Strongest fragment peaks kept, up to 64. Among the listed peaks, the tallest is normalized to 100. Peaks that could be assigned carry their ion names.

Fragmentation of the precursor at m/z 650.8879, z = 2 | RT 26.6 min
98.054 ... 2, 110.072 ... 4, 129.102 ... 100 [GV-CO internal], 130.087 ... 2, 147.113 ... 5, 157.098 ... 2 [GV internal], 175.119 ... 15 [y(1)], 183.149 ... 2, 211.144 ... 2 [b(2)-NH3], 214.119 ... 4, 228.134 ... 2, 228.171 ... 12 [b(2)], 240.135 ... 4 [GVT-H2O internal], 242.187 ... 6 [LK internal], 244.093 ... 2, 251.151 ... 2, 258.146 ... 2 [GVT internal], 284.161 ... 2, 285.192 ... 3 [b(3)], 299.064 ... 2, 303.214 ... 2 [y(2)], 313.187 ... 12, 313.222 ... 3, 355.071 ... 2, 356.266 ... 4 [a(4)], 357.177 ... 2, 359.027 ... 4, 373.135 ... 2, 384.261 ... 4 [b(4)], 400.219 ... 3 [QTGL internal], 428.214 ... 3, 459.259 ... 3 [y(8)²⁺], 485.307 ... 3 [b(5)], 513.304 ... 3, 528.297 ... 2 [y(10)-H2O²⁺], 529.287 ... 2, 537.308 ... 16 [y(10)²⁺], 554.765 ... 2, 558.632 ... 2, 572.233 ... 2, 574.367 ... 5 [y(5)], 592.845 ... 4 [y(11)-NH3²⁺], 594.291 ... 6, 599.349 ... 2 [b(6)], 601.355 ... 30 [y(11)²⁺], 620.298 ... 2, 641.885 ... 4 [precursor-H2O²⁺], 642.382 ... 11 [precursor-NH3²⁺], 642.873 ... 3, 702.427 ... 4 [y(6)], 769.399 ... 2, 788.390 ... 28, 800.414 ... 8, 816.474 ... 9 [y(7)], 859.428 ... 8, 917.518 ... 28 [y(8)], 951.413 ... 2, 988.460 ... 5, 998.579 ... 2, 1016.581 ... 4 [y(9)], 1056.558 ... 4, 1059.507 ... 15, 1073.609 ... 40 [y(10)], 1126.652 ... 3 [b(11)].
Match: VKGVTNQTGLKR
P(correct): 99%
Modifications: none; Formula: C55H101N19O17; Bond coverage: 9 of 11; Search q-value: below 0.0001

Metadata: Species listed for the study: Homo sapiens and Mus musculus. The proteins were cleaved with trypsin. The data come from Q Exactive.